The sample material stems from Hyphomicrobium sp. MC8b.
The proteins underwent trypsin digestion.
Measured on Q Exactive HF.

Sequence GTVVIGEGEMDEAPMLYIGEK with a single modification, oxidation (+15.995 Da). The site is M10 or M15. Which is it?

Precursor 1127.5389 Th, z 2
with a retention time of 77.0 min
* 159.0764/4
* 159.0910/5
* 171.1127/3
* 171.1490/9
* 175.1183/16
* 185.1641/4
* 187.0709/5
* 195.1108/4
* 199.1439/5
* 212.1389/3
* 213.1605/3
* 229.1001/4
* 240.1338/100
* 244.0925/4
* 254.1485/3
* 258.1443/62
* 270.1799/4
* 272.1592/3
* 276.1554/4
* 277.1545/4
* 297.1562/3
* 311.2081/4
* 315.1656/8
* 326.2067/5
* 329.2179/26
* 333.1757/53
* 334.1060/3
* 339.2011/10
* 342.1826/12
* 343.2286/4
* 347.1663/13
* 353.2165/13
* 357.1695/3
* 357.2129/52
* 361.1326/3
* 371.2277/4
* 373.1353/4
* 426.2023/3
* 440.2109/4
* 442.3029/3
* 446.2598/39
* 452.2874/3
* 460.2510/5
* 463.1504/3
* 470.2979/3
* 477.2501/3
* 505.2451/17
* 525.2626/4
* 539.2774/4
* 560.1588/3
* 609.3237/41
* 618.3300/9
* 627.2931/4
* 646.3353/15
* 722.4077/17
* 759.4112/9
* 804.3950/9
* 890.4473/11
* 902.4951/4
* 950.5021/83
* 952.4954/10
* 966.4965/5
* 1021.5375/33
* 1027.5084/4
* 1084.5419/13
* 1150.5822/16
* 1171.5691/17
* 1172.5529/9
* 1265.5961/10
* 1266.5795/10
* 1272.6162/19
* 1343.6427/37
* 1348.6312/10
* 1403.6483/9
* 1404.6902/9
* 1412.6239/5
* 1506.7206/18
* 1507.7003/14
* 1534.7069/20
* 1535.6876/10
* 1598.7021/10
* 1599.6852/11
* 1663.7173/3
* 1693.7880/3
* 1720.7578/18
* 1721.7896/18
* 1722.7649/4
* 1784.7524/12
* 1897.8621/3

Ion(s) y8 at 950.5021, y9 at 1021.5375 and y10 at 1150.5822: match for M10, no match for M15. With the modification at M10, the peptide reads GTVVIGEGEM(+15.99)DEAPMLYIGEK.

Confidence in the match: near certain, 99%
Peak labels: 159.08: b2; 171.11: internal-IG; 171.15: internal-VV-CO; 185.16: internal-VI-CO; 187.07: internal-GE; 199.14: internal-VV; 213.16: internal-VI; 229.10: internal-PM; 240.13: b3-H2O; 244.09: internal-GEG; 258.14: b3; 270.18: internal-VIG; 276.16: y2; 277.15: internal-LY; 315.17: y3-H2O; 329.22: a4; 333.18: y3; 334.11: internal-GEM(+15.99); 339.20: b4-H2O; 342.18: internal-PML; 357.21: b4; 373.14: internal-GEGE; 442.30: a5; 446.26: y4; 452.29: b5-H2O; 463.15: internal-EGEM(+15.99); 470.30: b5; 505.25: internal-PMLY; 609.32: y5; 618.33: internal-PMLYI; 722.41: y6; 950.50: y8; 1021.54: y9; 1150.58: y10; 1265.60: y11; 1534.71: y14-CH4SO; 1598.70: y14; 1784.75: y16; 1897.86: y17